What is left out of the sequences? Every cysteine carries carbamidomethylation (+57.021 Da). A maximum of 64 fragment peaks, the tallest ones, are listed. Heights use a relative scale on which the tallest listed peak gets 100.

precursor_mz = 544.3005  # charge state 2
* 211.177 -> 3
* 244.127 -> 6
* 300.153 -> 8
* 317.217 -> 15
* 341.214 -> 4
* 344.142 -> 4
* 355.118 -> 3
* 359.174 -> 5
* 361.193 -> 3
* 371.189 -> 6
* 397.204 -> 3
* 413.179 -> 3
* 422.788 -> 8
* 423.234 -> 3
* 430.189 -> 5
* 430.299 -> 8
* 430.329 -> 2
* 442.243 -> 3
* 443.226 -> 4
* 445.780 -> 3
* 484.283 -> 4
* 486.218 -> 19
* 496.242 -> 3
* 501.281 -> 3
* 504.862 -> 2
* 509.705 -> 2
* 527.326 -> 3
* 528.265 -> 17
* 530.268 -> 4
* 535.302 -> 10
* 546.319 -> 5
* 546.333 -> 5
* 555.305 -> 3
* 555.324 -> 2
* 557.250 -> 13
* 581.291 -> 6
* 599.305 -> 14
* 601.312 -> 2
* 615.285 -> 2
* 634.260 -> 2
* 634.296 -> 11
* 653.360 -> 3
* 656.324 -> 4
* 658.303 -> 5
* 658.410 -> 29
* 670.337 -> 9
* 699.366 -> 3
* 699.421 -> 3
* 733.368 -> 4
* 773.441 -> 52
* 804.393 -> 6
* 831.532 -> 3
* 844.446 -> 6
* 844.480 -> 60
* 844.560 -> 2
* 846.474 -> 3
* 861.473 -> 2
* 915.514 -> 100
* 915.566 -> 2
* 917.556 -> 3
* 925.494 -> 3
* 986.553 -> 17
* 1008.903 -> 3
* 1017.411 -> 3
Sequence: TAAADIDLAVK (prob. 99%)
Modified residues: none
Molecular formula: C47H82N12O17
Monoisotopic mass: 1086.5921 Da
Error: -5.2 ppm
Intensity explained: 59%
Backbone bonds with an ion: 7 of 10
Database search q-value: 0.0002
Protein match: S-layer protein (rsaA, P35828)
Location: 183-193
Organism: Caulobacter vibrioides
Residues the ladder does not order: I6-D7, A9-K11
Ions assigned: y9 915.514 | y8 844.480 | y7 773.441 | y6 658.410 | y10 986.553 | y3 317.217 | prec-18^2+ 535.302 | int(ADI) 300.153 | y4 430.299 | b3 244.127 | int(AADI) 371.189 | b5 430.189 | b7 658.303 | int(DID) 344.142 | y5-18 527.326

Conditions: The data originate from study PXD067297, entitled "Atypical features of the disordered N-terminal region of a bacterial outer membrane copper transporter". Sample source (organism): Caulobacter vibrioides NA1000. Sample details: strain: NA1000; medium: PYE. Cleaved with trypsin. Measured on timsTOF Pro.